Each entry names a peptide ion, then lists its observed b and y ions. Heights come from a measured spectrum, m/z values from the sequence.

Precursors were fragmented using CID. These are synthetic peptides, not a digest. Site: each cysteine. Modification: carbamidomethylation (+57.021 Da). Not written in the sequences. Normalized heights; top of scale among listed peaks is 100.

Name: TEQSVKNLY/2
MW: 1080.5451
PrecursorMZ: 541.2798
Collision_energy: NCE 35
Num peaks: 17
182.08 31 y1+
231.10 24 b2+
295.17 8 y2+
359.16 10 b3+
394.20 5 b7++
409.21 9 y3+
426.23 28 y7++
446.19 6 b4+
450.74 46 b8++
490.76 3 y8++
545.26 4 b5+
636.37 12 y5+
673.35 5 b6+
723.40 31 y6+
787.39 23 b7+
851.46 43 y7+
900.48 100 b8+

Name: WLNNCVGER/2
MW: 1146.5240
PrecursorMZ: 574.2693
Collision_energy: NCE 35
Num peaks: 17
175.12 4 y1+
230.63 19 y4++
300.17 16 b2+
304.16 4 y2+
361.18 25 y3+
414.21 7 b3+
424.69 6 y7++
460.25 14 y4+
481.23 6 y8++
528.26 6 b4+
620.28 10 y5+
688.29 4 b5+
734.33 18 y6+
787.36 6 b6+
848.37 100 y7+
961.45 8 y8+
973.42 3 b8+

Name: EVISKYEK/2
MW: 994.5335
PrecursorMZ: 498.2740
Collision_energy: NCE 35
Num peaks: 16
147.11 5 y1+
229.12 29 b2+
276.16 4 y2+
327.68 5 y5++
342.20 5 b3+
384.22 43 y6++
425.22 2 b7++
429.23 4 b4+
433.75 30 y7++
439.22 27 y3+
557.33 2 b5+
567.31 12 y4+
654.35 77 y5+
720.39 5 b6+
767.43 100 y6+
849.44 14 b7+

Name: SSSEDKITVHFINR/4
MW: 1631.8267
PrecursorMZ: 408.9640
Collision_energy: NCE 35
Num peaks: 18
175.12 5 y1+
275.16 2 y4++
333.86 3 y8+++
343.69 3 y5++
362.18 1 b10+++
376.56 3 y9+++
391.15 3 b4+
393.22 2 y6++
402.25 2 y3+
414.90 9 y10+++
443.75 3 y7++
457.92 3 y11+++
486.91 100 b13+++
500.29 4 y8++
515.94 30 y13+++
542.77 1 b10++
549.31 3 y4+
621.85 1 y10++

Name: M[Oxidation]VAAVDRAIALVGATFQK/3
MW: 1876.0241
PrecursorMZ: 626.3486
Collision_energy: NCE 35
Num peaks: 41
211.62 1 y3++
247.11 2 b2+
275.17 1 y2+
318.15 4 b3+
375.71 3 y7++
380.19 1 b7++
389.19 1 b4+
415.71 4 b8++
422.24 10 y3+
432.25 3 y8++
467.77 3 y9++
472.26 12 b9++
488.25 3 b5+
507.77 24 b10++
523.29 10 y4+
524.31 7 y10++
559.83 2 y11++
564.32 45 b11++
594.32 16 y5+
603.28 2 b6+
613.85 100 b12++
637.88 2 y12++
642.36 18 b13++
651.35 81 y6+
677.88 16 b14++
695.40 6 y13++
728.40 16 b15++
744.93 7 y14++
750.41 22 y7+
759.38 2 b7+
780.45 5 y15++
801.94 1 b16++
815.97 27 y16++
830.42 6 b8+
863.50 7 y8+
865.97 11 b17++
934.54 10 y9+
943.50 4 b9+
1014.54 10 b10+
1127.62 3 b11+
1226.69 1 b12+

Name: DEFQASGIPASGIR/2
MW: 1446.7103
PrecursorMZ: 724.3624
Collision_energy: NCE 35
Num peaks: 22
245.08 1 b2+
345.22 2 y3+
392.15 3 b3+
432.26 2 y4+
503.29 1 y5+
520.20 3 b4+
528.79 2 y11++
591.24 10 b5+
600.35 100 y6+
602.33 10 y12++
666.85 4 y13++
678.27 8 b6+
713.43 4 y7+
735.29 3 b7+
770.45 17 y8+
848.38 57 b8+
857.48 20 y9+
928.52 13 y10+
1016.47 2 b10+
1056.58 3 y11+
1103.50 2 b11+
1273.61 2 b13+

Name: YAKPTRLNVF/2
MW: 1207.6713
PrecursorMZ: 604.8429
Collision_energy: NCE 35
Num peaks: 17
235.11 2 b2+
265.15 1 y2+
363.20 3 b3+
423.75 2 y7++
472.77 8 b8++
487.79 33 y8++
522.30 44 b9++
523.31 13 y9++
561.30 1 b5+
648.38 1 y5+
717.40 2 b6+
749.43 2 y6+
830.49 3 b7+
846.48 100 y7+
944.53 3 b8+
974.58 4 y8+
1043.60 2 b9+